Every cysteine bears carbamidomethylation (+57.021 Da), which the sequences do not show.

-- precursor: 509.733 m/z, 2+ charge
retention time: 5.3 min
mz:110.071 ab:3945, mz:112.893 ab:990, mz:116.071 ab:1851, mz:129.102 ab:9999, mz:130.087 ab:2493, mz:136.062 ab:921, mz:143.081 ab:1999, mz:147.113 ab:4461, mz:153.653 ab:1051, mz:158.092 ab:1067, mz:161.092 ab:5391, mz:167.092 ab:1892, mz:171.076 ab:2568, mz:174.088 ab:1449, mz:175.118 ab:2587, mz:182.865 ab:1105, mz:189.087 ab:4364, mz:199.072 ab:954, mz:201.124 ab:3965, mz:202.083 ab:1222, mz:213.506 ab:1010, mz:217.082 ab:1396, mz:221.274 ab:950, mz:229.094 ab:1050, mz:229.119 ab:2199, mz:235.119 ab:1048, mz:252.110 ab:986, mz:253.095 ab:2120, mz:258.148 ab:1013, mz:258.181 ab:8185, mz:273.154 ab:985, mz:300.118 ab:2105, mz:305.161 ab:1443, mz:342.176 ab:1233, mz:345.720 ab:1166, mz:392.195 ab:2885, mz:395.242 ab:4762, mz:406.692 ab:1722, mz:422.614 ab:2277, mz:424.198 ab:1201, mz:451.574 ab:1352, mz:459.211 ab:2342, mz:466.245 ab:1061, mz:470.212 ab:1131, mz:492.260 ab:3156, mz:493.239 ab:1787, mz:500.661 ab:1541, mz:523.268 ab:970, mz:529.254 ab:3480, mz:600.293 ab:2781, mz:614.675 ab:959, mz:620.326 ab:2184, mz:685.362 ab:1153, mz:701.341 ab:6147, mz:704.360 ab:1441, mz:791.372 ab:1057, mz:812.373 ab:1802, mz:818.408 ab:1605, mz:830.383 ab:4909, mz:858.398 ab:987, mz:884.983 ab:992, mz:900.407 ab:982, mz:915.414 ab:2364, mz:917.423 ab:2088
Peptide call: TSETAHNMK (prob. 99%)
Molecular formula: C40H67N13O16S; Calculated mass: 1017.4549 Da; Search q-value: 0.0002; Measured neutral mass: 1017.451 Da
Fragment matches: immonium H 110.071, y_1-18 129.102, y_1-17 130.087, y_1 147.113, a_2 161.092, b_2-18 171.076, b_2 189.087, b_3-18 300.118, y_3 392.195, y_7-18^2 406.692, y_8^2 459.211, y_4 529.254, y_5 600.293, y_6 701.341, y_7-18 812.373, y_7 830.383, y_8 917.423

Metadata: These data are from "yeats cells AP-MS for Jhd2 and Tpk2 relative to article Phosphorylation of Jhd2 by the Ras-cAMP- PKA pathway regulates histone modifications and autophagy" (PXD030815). The sample derives from Saccharomyces cerevisiae. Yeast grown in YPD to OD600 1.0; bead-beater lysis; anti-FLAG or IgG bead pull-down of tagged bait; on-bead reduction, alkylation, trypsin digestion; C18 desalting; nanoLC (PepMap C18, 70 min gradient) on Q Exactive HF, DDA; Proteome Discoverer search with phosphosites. The sample: material: affinity-purified protein complexes from cell lysate; medium: YPD rich medium; time: grown to OD600 1.0; extract: anti-FLAG or IgG bead affinity purification, on-bead trypsin digest. Enzyme used for proteolysis: trypsin. How were the spectra acquired? On Q Exactive HF, using HCD.